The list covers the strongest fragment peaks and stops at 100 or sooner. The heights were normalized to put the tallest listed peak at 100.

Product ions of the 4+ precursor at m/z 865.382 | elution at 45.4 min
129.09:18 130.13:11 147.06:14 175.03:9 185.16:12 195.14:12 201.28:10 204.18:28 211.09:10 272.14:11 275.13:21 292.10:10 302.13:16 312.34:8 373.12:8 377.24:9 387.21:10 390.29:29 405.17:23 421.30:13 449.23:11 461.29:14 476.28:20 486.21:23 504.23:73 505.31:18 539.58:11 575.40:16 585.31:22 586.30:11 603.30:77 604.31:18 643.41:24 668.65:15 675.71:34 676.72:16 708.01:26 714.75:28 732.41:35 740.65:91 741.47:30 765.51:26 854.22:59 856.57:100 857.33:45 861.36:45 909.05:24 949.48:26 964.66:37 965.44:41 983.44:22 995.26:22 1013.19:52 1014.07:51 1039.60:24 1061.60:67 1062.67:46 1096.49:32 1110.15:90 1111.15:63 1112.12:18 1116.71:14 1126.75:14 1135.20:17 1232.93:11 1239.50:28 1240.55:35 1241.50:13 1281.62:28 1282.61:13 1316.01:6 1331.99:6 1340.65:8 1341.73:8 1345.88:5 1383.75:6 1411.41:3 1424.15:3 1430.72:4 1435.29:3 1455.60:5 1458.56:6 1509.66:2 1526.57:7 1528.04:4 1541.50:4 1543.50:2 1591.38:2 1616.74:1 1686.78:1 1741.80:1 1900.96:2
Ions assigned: 147.06 b3^2+, 195.14 b2, 204.18 b4^2+, 292.10 b3, 312.34 y5^2+, 390.29 b4-17, 585.31 y10^2+, 643.41 y17^3+, 675.71 y18^3+, 708.01 y19^3+, 854.22 b8, 964.66 y17^2+, 965.44 b9-18, 983.44 b9, 1013.19 y18^2+, 1061.60 y19^2+, 1110.15 y20^2+ or b20^2+, 1240.55 y11 or b11, 1526.57 y27^2+
Putative peptide: GHPN[+0.9840]YGLNEEQPPPPPYSDQACGEEQPVRHD, uncertain, 60% / GHPNYGLN[+0.9840]EEQPPPPPYSDQACGEEQPVRHD, outside chance, 30%
Protein: RIKEN cDNA 2410002F23 gene (2410002F23Rik, Q3TE80)
Position in protein: 254-284
Measured neutral mass: 3457.499 Da

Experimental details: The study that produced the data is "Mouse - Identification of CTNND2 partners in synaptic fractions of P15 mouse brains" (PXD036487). Sample species: Mus musculus. Sample details: strain: Swiss; material: brain synaptic membrane fraction; time: postnatal day 15. The digest was prepared with trypsin. MS instrument: Orbitrap Fusion | fragmentation: HCD. Fragments were measured at unit resolution, so match them within 0.5 m/z.